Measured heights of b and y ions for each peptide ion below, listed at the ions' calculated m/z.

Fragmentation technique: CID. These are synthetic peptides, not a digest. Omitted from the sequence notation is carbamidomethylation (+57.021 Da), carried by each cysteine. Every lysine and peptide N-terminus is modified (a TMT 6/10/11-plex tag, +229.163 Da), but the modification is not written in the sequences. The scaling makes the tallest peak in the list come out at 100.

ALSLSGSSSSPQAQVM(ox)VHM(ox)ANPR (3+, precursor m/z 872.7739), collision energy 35
272.172, 5 <y2>
301.207, 5 <b1>
386.215, 10 <y3>
414.291, 2 <b2>
457.252, 7 <y4>
494.229, 5 <y8++>
501.323, 10 <b3>
543.763, 10 <y9++>
604.287, 10 <y5>
607.792, 7 <y10++>
614.407, 5 <b4>
643.311, 10 <y11++>
701.440, 15 <b5>
707.340, 10 <y12++>
741.346, 15 <y6>
755.866, 17 <y13++>
758.461, 20 <b6>
799.382, 12 <y14++>
840.414, 100 <y7>
842.898, 12 <y15++>
845.493, 51 <b7>
886.414, 7 <y16++>
929.930, 7 <y17++>
932.525, 12 <b8>
958.441, 7 <y18++>
987.450, 12 <y8>
1007.017, 10 <b18++>
1019.557, 10 <b9>
1058.499, 2 <y20++>
1080.535, 20 <b19++>
1086.518, 12 <y9>
1102.015, 7 <y21++>
1106.589, 27 <b10>
1116.053, 2 <b20++>
1173.075, 12 <b21++>
1214.577, 5 <y10>
1221.601, 12 <b22++>
1331.700, 10 <b12>
1402.738, 5 <b13>
1530.796, 5 <b14>
1629.865, 5 <b15>

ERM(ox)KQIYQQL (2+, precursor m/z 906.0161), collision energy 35
359.213, 8 <b1>
388.219, 2 <y3>
515.314, 12 <b2>
551.282, 6 <y4>
574.337, 13 <b5++>
575.345, 2 <y7++>
630.879, 29 <b6++>
648.863, 1 <y8++>
662.349, 4 <b3>
664.366, 2 <y5>
712.410, 33 <b7++>
726.913, 54 <y9++>
776.440, 98 <b8++>
792.425, 7 <y6>
840.469, 100 <b9++>
1019.607, 4 <b4>
1147.666, 9 <b5>
1149.683, 9 <y7>
1260.750, 15 <b6>
1296.718, 6 <y8>
1423.813, 14 <b7>
1452.819, 6 <y9>
1551.872, 7 <b8>

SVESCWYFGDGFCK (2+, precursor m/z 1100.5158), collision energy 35
317.202, 2 <b1>
376.276, 8 <y1>
416.271, 4 <b2>
536.306, 9 <y2>
545.313, 17 <b3>
632.345, 7 <b4>
683.375, 5 <y3>
740.396, 100 <y4>
792.376, 17 <b5>
855.423, 8 <y5>
892.884, 2 <y12++>
912.445, 30 <y6>
978.455, 21 <b6>
1059.513, 32 <y7>
1141.519, 29 <b7>
1222.576, 24 <y8>
1288.587, 18 <b8>
1345.608, 6 <b9>
1408.656, 12 <y9>
1460.635, 67 <b10>
1517.657, 3 <b11>
1568.686, 5 <y10>
1655.718, 12 <y11>
1664.725, 3 <b12>
1784.761, 5 <y12>
1824.756, 4 <b13>
1883.829, 2 <y13>

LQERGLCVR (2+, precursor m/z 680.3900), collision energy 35
274.187, 7 <y2>
343.254, 28 <b1>
378.732, 10 <b4++>
380.716, 2 <y6++>
407.243, 3 <b5++>
434.218, 5 <y3>
445.237, 3 <y7++>
463.785, 10 <b6++>
471.313, 21 <b2>
509.267, 13 <y8++>
543.800, 39 <b7++>
547.302, 18 <y4>
593.334, 55 <b8++>
600.355, 100 <b3>
604.324, 76 <y5>
756.457, 23 <b4>
760.425, 47 <y6>
813.478, 5 <b5>
889.467, 6 <y7>
926.562, 11 <b6>
1017.526, 7 <y8>
1086.593, 6 <b7>
1185.661, 56 <b8>

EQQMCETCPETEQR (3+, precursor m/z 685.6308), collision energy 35
303.178, 5 <y2>
380.185, 26 <y6++>
432.220, 11 <y3>
460.201, 26 <y7++>
533.268, 11 <y4>
575.246, 11 <y9++>
615.330, 16 <b3>
655.261, 58 <y10++>
746.370, 16 <b4>
759.363, 100 <y6>
906.401, 11 <b5>
919.394, 16 <y7>
1020.441, 11 <y8>
1035.444, 37 <b6>
1296.522, 21 <b8>

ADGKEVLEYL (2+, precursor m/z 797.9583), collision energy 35
295.165, 1 <y2>
301.207, 5 <b1>
416.234, 24 <b2>
480.282, 19 <b5++>
529.816, 26 <b6++>
537.292, 1 <y4>
586.358, 37 <b7++>
650.879, 86 <b8++>
732.411, 100 <b9++>
765.403, 14 <y6>
830.514, 1 <b4>
959.556, 3 <b5>
1058.625, 3 <b6>
1171.709, 3 <b7>
1179.682, 24 <y8>
1294.709, 4 <y9>
1300.751, 2 <b8>

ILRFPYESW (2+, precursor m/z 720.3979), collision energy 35
205.097, 1 <y1>
292.129, 9 <y2>
343.254, 11 <b1>
380.258, 4 <b4++>
421.172, 2 <y3>
428.784, 4 <b5++>
456.338, 8 <b2>
492.732, 2 <y7++>
510.316, 15 <b6++>
549.274, 2 <y8++>
574.837, 100 <b7++>
584.235, 6 <y4>
612.439, 45 <b3>
618.353, 54 <b8++>
681.288, 12 <y5>
759.508, 8 <b4>
828.356, 29 <y6>
856.561, 2 <b5>
984.457, 9 <y7>
1019.624, 6 <b6>
1097.542, 26 <y8>
1148.667, 13 <b7>
1235.699, 9 <b8>

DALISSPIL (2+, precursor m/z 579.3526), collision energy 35
245.186, 3 <y2>
342.239, 66 <y3>
345.197, 3 <b1>
416.234, 1 <b2>
429.271, 16 <y4>
516.303, 33 <y5>
529.318, 10 <b3>
629.387, 4 <y6>
642.402, 52 <b4>
729.434, 18 <b5>
813.508, 6 <y8>
816.466, 100 <b6>
913.519, 1 <b7>
1026.603, 7 <b8>

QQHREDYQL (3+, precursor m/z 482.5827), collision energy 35
390.227, 2 <b4++>
423.224, 1 <y3>
454.749, 3 <b5++>
512.262, 15 <b6++>
593.794, 30 <b7++>
657.823, 100 <b8++>
667.293, 3 <y5>

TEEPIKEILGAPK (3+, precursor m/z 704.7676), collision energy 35
331.218, 3 <b1>
376.276, 6 <y1>
460.260, 10 <b2>
473.328, 56 <y2>
544.366, 8 <y3>
578.853, 13 <b6++>
589.303, 19 <b3>
601.387, 39 <y4>
643.374, 100 <b7++>
657.431, 6 <y8++>
686.356, 23 <b4>
713.974, 1 <y9++>
714.471, 21 <y5>
756.458, 34 <b9++>
762.500, 23 <y10++>
784.969, 26 <b10++>
799.440, 4 <b5>
820.487, 31 <b11++>
827.555, 16 <y6>
891.542, 6 <y12++>
956.598, 6 <y7>
1639.967, 2 <b11>

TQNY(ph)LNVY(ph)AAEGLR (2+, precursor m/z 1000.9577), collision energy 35
288.203, 26 <y2>
331.218, 5 <b1>
345.224, 24 <y3>
430.189, 4 <y7++>
459.276, 11 <b2>
474.267, 28 <y4>
545.304, 22 <y5>
573.319, 22 <b3>
593.287, 3 <y10++>
616.341, 27 <y6>
714.802, 9 <y11++>
771.823, 23 <y12++>
816.349, 31 <b4>
835.852, 10 <y13++>
859.371, 64 <y7>
929.433, 100 <b5>
958.439, 69 <y8>
1043.476, 25 <b6>
1072.482, 31 <y9>
1142.544, 37 <b7>
1185.566, 28 <y10>
1385.574, 18 <b8>
1428.596, 20 <y11>
1456.611, 13 <b9>
1527.648, 16 <b10>
1542.639, 15 <y12>
1656.691, 19 <b11>
1670.698, 3 <y13>
1713.712, 42 <b12>
1826.797, 18 <b13>